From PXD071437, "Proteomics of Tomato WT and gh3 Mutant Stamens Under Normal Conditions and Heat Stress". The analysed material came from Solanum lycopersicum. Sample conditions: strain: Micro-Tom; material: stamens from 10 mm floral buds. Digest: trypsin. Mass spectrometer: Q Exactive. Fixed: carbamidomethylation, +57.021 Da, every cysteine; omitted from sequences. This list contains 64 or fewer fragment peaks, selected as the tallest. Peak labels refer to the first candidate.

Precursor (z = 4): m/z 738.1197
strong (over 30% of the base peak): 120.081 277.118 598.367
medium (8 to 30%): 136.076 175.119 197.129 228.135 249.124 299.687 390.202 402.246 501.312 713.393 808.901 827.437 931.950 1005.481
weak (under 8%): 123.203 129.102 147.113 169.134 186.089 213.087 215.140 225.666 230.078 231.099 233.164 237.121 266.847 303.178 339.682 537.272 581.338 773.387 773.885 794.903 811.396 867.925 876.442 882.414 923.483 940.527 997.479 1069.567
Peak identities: 175.119 y1 +R; 303.178 y2 +Q; 402.246 y3 +V; 501.312 y4 +V; 598.367 y5 +P; 299.687 y5 2+; 713.393 y6 +D; 827.437 y7 +N; 940.527 y8 +L; 1069.567 y9 +E; 277.118 b2 +FE; 390.202 b3 +L; 537.272 b4 +F; 773.387 b12 2+; 808.901 b13 2+ +A; 1005.481 b16 2+ +YTE; 581.338 y5-NH3; 931.950 b15-H2O 2+; 249.124 a2; 169.134 internal-PV-CO; 186.089 internal-NA; 197.129 internal-PV; 213.087 internal-DP; 228.135 internal-IN; 230.078 internal-ND; 231.099 internal-TE; 120.081 immonium F; 136.076 immonium Y; 773.885 b12 2+ iso1
Peptide: FELFINKHELCNAYTELNDPVVQR (99%)
Monoisotopic mass: 2948.4491 Da | Precursor mass error: +0.2 ppm | Intensity explained: 90% | Taxon: Solanum lycopersicum | Order not shown by the fragments: F1-E2, I5-N12, Y14-T15